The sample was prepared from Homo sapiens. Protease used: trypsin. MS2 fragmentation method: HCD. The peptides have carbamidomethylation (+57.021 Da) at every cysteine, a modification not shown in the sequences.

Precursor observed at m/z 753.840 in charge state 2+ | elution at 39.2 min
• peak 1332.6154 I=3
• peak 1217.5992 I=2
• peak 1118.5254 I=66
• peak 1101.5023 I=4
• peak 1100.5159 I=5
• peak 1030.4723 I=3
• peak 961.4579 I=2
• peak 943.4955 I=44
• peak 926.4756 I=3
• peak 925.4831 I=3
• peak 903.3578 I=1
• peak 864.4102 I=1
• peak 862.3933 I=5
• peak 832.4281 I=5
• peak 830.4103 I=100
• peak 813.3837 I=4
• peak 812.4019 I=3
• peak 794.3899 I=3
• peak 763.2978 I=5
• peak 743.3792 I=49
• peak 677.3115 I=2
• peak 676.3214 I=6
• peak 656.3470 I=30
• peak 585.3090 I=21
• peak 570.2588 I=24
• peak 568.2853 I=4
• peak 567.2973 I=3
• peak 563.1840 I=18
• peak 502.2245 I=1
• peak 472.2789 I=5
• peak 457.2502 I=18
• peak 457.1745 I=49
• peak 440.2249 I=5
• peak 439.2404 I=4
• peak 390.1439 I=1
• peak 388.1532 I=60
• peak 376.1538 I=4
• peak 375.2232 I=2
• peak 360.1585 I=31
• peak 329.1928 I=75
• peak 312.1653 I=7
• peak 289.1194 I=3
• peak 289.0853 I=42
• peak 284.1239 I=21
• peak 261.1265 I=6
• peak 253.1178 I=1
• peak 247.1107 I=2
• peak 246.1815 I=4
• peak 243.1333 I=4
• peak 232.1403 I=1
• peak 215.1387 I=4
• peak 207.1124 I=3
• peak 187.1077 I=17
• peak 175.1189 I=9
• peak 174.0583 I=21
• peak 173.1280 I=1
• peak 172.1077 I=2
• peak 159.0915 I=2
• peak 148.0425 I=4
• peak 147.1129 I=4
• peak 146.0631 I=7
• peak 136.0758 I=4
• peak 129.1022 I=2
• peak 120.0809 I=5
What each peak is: 175.12 -> y1, 232.14 -> y2, 329.19 -> y3, 457.25 -> y4, 585.31 -> y5, 656.35 -> y6, 743.38 -> y7, 830.41 -> y8, 943.50 -> y9, 312.17 -> y3-NH3, 439.24 -> y4-H2O, 440.22 -> y4-NH3, 568.29 -> y5-NH3, 812.40 -> y8-H2O, 813.38 -> y8-NH3, 925.48 -> y9-H2O, 926.48 -> y9-NH3, 376.15 -> a3
What it could be:
  [+42.0106]-M[+15.9949]DVCLSSAQQPGR | firm, 99%
Modifications: acetylation on the N-terminus and oxidation on M1 | Matched intensity: 45% | Protein's organism: Homo sapiens